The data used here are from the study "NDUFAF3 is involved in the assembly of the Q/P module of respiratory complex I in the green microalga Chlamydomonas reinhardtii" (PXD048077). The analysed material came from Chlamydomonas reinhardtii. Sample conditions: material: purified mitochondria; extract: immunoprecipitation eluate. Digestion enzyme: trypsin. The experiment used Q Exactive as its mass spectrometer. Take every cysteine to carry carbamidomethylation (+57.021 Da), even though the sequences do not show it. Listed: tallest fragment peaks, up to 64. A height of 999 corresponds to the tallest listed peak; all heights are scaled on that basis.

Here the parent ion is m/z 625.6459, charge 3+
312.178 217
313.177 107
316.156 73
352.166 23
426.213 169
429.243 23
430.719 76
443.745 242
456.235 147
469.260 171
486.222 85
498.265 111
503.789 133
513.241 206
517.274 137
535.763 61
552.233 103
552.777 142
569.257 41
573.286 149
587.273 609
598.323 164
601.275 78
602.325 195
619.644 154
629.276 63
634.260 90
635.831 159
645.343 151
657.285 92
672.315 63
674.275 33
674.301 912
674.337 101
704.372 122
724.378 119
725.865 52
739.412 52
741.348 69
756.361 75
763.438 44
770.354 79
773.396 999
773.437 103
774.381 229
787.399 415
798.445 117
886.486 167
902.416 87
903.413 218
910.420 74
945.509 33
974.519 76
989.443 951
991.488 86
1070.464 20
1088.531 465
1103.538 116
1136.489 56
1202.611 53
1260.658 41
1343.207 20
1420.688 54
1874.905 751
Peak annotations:
312.178: y2+
456.235: y4+
587.273: y5+
674.301: y6+
787.399: y7+
902.416: y8+
989.443: y9+
426.213: b4+
513.241: b5+
773.396: b7+
886.486: b8+
443.745: b8++
1088.531: b10+
352.166: y3-NH3+
569.257: y5-H2O+
657.285: y6-NH3+
770.354: y7-NH3+
486.222: y9-H2O++
756.361: b7-NH3+
535.763: b10-H2O++
635.831: b12-H2O++
619.644: p-H2O+++
Likeliest peptide: GRPDSLFLSDISMSGHR
ID confidence: 0.99
Not ruled out: -
Calculated mass: 1873.9105 Da
Mass error: +2.9 ppm
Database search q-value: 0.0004
From protein: Phosphate acetyltransferase (CHLRE_17g699000v5, A0A2K3CNT9)
Protein's organism: Chlamydomonas reinhardtii
Precursor neutral mass: 1873.916 Da
Residues whose order the peaks leave open: G1-D4, L6-F7, S14-G15, H16-R17